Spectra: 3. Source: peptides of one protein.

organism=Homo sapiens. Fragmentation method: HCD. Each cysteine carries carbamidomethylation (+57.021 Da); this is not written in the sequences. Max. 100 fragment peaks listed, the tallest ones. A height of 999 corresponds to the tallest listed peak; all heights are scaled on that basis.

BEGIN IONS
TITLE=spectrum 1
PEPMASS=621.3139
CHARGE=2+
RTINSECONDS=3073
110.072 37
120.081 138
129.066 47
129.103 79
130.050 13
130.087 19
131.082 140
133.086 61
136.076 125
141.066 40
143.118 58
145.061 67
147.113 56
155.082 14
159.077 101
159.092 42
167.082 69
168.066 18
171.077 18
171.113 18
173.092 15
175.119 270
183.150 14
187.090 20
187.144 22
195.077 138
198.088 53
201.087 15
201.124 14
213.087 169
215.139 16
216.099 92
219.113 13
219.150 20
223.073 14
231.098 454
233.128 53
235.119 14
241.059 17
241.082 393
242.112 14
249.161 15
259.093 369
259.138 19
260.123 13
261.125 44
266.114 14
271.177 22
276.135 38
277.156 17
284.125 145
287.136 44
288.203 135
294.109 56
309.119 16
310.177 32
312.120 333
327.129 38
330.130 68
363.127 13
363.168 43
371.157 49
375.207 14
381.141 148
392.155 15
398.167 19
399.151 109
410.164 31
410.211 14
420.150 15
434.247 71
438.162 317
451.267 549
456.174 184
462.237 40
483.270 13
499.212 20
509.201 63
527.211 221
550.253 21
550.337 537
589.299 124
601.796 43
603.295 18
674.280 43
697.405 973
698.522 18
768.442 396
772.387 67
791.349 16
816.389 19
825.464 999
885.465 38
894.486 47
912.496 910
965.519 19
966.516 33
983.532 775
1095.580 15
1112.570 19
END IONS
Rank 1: EEASGAFVYLR [0.99]
Ions assigned:
m/z 175.119: y1
m/z 288.203: y2
m/z 451.267: y3
m/z 550.337: y4
m/z 697.405: y5
m/z 768.442: y6
m/z 825.464: y7
m/z 912.496: y8
m/z 983.532: y9
m/z 1112.570: y10
m/z 259.093: b2
m/z 330.130: b3
m/z 271.177: y2-NH3
m/z 894.486: y8-H2O
m/z 965.519: y9-H2O
m/z 483.270: y9-H2O^2
m/z 241.082: b2-H2O
m/z 312.120: b3-H2O
m/z 399.151: b4-H2O
m/z 456.174: b5-H2O
m/z 527.211: b6-H2O
m/z 674.280: b7-H2O
m/z 231.098: a2
m/z 129.066: internal GA
m/z 131.082: internal AS-CO
m/z 141.066: internal AS-H2O
m/z 145.061: internal SG
m/z 159.077: internal AS
m/z 173.092: internal EA-CO
m/z 198.088: internal ASG-H2O
m/z 201.087: internal EA
m/z 216.099: internal ASG
m/z 219.113: internal AF
m/z 249.161: internal YL-CO
m/z 276.135: internal GAF
m/z 277.156: internal YL
m/z 287.136: internal ASGA
m/z 363.168: internal SGAF
m/z 375.207: internal GAFV
m/z 410.211: internal FVY
m/z 120.081: imm. F
m/z 136.076: imm. Y

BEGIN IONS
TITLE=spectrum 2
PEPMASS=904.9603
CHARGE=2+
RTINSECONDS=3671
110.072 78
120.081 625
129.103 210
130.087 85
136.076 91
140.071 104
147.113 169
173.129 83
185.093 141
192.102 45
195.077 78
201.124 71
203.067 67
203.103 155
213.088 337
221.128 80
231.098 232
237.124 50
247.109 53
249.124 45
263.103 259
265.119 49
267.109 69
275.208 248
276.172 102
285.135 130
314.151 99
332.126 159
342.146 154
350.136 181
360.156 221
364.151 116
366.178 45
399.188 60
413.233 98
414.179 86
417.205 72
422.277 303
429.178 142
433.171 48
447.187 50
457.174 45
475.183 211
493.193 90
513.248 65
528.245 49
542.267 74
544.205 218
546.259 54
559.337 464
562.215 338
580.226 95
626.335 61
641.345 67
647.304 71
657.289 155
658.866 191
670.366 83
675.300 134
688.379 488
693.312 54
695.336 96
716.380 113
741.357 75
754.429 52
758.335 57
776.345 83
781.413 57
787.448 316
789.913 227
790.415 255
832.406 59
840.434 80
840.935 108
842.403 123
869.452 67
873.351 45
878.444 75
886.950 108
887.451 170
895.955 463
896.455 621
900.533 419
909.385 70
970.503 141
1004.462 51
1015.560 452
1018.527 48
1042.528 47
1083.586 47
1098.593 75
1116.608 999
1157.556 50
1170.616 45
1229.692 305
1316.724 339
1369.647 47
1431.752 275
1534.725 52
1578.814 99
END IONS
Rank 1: ETFDSLTDLVEHFKK [0.99]
Ions assigned:
m/z 147.113: y1
m/z 275.208: y2
m/z 422.277: y3
m/z 559.337: y4
m/z 688.379: y5
m/z 787.448: y6
m/z 900.533: y7
m/z 1015.560: y8
m/z 1116.608: y9
m/z 1229.692: y10
m/z 1316.724: y11
m/z 658.866: y11^2
m/z 1431.752: y12
m/z 716.380: y12^2
m/z 1578.814: y13
m/z 789.913: y13^2
m/z 840.434: y14^2
m/z 231.098: b2
m/z 493.193: b4
m/z 580.226: b5
m/z 693.312: b6
m/z 909.385: b8
m/z 129.103: y1-H2O
m/z 130.087: y1-NH3
m/z 670.366: y5-H2O
m/z 1098.593: y9-H2O
m/z 213.088: b2-H2O
m/z 360.156: b3-H2O
m/z 475.183: b4-H2O
m/z 562.215: b5-H2O
m/z 675.300: b6-H2O
m/z 776.345: b7-H2O
m/z 1004.462: b9-H2O
m/z 203.103: a2
m/z 895.955: p-H2O^2
m/z 173.129: internal SL-CO
m/z 201.124: internal SL
m/z 203.067: internal DS
m/z 221.128: internal TF-CO
m/z 249.124: internal TF
m/z 263.103: internal FD
m/z 267.109: internal EH
m/z 276.172: internal FK
m/z 285.135: internal HF
m/z 332.126: internal FDS-H2O
m/z 350.136: internal FDS
m/z 364.151: internal TFD
m/z 366.178: internal VEH
m/z 413.233: internal HFK
m/z 414.179: internal EHF
m/z 513.248: internal VEHF
m/z 110.072: imm. H
m/z 120.081: imm. F
m/z 790.415: y13^2+i
m/z 840.935: y14^2+i
m/z 896.455: p-H2O^2+i

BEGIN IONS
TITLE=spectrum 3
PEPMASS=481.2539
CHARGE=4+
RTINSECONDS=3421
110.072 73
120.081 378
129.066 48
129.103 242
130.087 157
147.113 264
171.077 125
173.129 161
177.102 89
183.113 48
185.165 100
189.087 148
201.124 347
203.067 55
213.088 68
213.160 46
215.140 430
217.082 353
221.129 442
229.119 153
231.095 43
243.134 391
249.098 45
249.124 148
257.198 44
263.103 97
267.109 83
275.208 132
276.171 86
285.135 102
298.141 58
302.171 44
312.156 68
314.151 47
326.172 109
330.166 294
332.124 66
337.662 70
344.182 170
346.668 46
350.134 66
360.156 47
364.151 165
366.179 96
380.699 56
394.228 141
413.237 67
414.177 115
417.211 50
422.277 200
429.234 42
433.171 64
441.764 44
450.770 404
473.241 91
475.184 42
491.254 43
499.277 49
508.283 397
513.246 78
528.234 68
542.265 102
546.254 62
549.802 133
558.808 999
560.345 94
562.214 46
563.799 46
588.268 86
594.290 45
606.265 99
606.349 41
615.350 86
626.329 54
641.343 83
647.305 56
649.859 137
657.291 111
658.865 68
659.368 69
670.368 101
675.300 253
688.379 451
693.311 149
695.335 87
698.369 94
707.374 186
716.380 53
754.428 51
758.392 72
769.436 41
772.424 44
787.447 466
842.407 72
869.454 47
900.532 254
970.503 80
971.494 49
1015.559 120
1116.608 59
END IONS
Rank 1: LETFDSLTDLVEHFKK [0.99]
Ions assigned:
m/z 147.113: y1
m/z 275.208: y2
m/z 422.277: y3
m/z 688.379: y5
m/z 787.447: y6
m/z 394.228: y6^2
m/z 900.532: y7
m/z 450.770: y7^2
m/z 1015.559: y8
m/z 508.283: y8^2
m/z 1116.608: y9
m/z 558.808: y9^2
m/z 615.350: y10^2
m/z 658.865: y11^2
m/z 716.380: y12^2
m/z 243.134: b2
m/z 344.182: b3
m/z 491.254: b4
m/z 693.311: b6
m/z 129.103: y1-H2O
m/z 130.087: y1-NH3
m/z 257.198: y2-H2O
m/z 670.368: y5-H2O
m/z 769.436: y6-H2O
m/z 441.764: y7-H2O^2
m/z 499.277: y8-H2O^2
m/z 549.802: y9-H2O^2
m/z 606.349: y10-H2O^2
m/z 649.859: y11-H2O^2
m/z 707.374: y12-H2O^2
m/z 326.172: b3-H2O
m/z 473.241: b4-H2O
m/z 588.268: b5-H2O
m/z 675.300: b6-H2O
m/z 215.140: a2
m/z 173.129: internal SL-CO
m/z 183.113: internal SL-H2O
m/z 185.165: internal LV-CO
m/z 189.087: internal TD-CO
m/z 201.124: internal SL
m/z 203.067: internal DS
m/z 213.160: internal LV
m/z 217.082: internal TD
m/z 221.129: internal TF-CO
m/z 229.119: internal DL
m/z 249.098: internal EH-H2O
m/z 249.124: internal TF
m/z 263.103: internal FD
m/z 267.109: internal EH
m/z 276.171: internal FK
m/z 285.135: internal HF
m/z 302.171: internal SLT
m/z 312.156: internal LTD-H2O
m/z 330.166: internal LTD
m/z 332.124: internal FDS-H2O
m/z 350.134: internal FDS
m/z 364.151: internal TFD
m/z 366.179: internal VEH
m/z 414.177: internal EHF
m/z 429.234: internal TDLV
m/z 513.246: internal VEHF
m/z 110.072: imm. H
m/z 120.081: imm. F
m/z 659.368: y11^2+i

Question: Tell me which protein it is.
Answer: Tyrosine-protein phosphatase non-receptor type 6 (PTPN6, P29350).

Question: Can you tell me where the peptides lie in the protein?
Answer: LETFDSLTDLVEHFKK (181-196), ETFDSLTDLVEHFKK (182-196), EEASGAFVYLR (200-210).

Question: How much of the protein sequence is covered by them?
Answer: 5% of the sequence (27 out of 595 residues).